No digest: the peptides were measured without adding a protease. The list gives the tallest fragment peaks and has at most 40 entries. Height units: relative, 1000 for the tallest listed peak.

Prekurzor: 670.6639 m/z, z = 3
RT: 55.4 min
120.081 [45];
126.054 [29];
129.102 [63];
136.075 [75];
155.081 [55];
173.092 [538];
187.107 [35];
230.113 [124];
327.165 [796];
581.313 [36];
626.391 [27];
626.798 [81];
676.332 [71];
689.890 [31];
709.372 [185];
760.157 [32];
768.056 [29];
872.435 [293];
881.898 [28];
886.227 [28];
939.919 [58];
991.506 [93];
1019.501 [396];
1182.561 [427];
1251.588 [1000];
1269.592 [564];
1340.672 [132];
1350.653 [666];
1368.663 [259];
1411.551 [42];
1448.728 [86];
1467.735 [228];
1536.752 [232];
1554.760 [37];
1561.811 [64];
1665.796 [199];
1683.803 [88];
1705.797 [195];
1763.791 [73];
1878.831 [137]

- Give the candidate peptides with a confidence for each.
  RSHSLQYFYSVVSEPGPG
P(correct): 99%

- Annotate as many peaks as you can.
  173.09 y2, 230.11 y3, 327.17 y4, 581.31 b5, 709.37 b6, 872.44 b7, 1019.50 b8, 1182.56 b9, 1269.59 b10, 1368.66 b11, 1467.74 b12, 1554.76 b13, 1683.80 b14, 155.08 y2-H2O, 1251.59 b10-H2O, 1350.65 b11-H2O, 1536.75 b13-H2O, 1665.80 b14-H2O, 991.51 a8, 1340.67 a11, 187.11 int(SV), 120.08 Imm-F, 136.08 Imm-Y

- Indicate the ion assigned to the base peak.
  The peak at m/z 1251.588 belongs to b10-H2O, i.e. the first 10 residues (RSHSLQYFYS), charge 1+ after loss of water.